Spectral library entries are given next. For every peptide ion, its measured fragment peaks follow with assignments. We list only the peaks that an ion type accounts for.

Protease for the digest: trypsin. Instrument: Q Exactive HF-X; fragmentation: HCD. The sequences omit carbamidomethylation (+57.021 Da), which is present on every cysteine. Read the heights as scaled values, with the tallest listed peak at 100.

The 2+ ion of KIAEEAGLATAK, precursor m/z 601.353
101.109	4	a1
129.104	100	y1-H2O
130.088	19	y1-NH3
147.115	26	y1
218.153	8	y2
224.179	4	b2-H2O
242.190	8	b2
319.202	6	y3
390.240	5	y4
560.352	5	y6
592.843	8	p-NH3 2+
631.388	7	y7
760.431	10	y8
889.480	9	y9
960.512	50	y10
1073.597	16	y11
Reliability: 99%

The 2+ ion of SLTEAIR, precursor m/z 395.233
173.131	100	a2
175.121	45	y1
201.126	18	b2
271.181	7	y2-NH3
288.207	49	y2
359.245	25	y3
386.227	8	p-H2O 2+
589.337	81	y5
Reliability: 98%

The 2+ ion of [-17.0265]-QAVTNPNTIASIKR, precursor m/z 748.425
157.136	7	int(IA-CO)
175.121	18	y1
185.131	16	int(IA)
201.126	10	int(VT)
212.106	8	int(NP)
216.101	25	int(TN)
254.153	18	a3
282.149	24	b3
303.218	6	y2
313.155	11	int(TNP)
365.187	35	b4-H2O
383.197	25	b4
479.231	9	b5-H2O
491.797	7	y9-NH3 2+
497.238	6	b5
500.308	45	y9 2+
503.337	10	y4
548.819	6	y10-NH3 2+
557.331	12	y10 2+
574.375	23	y5
607.855	11	y11 2+
687.461	13	y6
739.918	10	p-NH3 2+
788.513	12	y7
902.557	9	y8
982.582	9	y9-NH3
999.607	100	y9
1113.659	12	y10
Reliability: 99%